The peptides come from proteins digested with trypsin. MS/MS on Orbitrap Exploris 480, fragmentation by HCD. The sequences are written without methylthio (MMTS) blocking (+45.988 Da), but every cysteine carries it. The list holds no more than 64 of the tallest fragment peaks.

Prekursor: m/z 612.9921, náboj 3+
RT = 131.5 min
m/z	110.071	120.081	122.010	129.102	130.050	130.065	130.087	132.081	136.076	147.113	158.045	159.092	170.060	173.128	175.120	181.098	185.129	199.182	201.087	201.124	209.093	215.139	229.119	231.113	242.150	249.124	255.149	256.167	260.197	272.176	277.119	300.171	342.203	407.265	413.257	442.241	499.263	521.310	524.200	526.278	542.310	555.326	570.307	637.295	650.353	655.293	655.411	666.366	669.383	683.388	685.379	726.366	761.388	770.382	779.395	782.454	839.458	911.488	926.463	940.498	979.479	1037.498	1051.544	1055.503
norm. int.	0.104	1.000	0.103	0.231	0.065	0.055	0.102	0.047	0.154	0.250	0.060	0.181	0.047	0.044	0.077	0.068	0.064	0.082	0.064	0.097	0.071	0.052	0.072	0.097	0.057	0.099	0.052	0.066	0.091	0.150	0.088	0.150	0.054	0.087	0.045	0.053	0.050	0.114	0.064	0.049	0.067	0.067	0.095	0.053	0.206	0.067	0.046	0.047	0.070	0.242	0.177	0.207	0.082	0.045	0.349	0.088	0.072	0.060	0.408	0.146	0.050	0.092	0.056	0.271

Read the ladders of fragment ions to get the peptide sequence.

Neutral mass 1835.954 Da (precursor m/z 612.9921, 3+).

y series | from C-terminus | start H2O + H+ (19.018):
y1 147.113: +128.095 = K
y2 260.197: +113.084 = L/I
y3 407.265: +147.068 = F
y4 521.310: +114.045 = N
y5 650.353: +129.043 = E
y6 779.395: +129.042 = E
y7 926.463: +147.068 = F
y8 1055.503: +129.040 = E
From the final y ion to the whole peptide (MH+): 781.46 = an unread stretch

Here is the b series, read from the N-terminus and starting from a proton (1.007):
b2 300.171: +299.164 = a gap (could be L/I + W, in either order)
b3 413.257: +113.086 = L/I
b5 555.326: +142.069 = tentatively A + A
b 683.388: +128.062 = a gap (could be Q, or A + G, in either order)
b 782.454: +99.066 = V
b 911.488: +129.034 = E

Combined: <gap 299.164>L<gap 142.069><gap 128.062>VEFEENFLK. These steps give only the mass of each gap. L is written for L/I.

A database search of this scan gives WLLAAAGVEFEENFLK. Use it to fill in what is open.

299.164 = WL (calculated 299.163)
142.069 = AA (calculated 142.074)
128.062 = AG (calculated 128.059)
Its calculated mass is 1835.946 Da, and the precursor gives 1835.954.

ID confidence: firm
Assignments: 120.081 -> immonium F; 129.102 -> y1-H2O; 130.087 -> y1-NH3; 147.113 -> y1; 159.092 -> immonium W; 185.129 -> LA internal; 201.124 -> VE-CO internal; 229.119 -> VE internal; 249.124 -> EF-CO internal; 256.167 -> LAA internal; 260.197 -> y2; 272.176 -> a2; 277.119 -> EF internal; 300.171 -> b2; 407.265 -> y3; 413.257 -> b3; 521.310 -> y4; 555.326 -> b5; 650.353 -> y5; 683.388 -> b7; 761.388 -> y6-H2O; 779.395 -> y6; 782.454 -> b8; 911.488 -> b9; 926.463 -> y7; 1037.498 -> y8-H2O; 1055.503 -> y8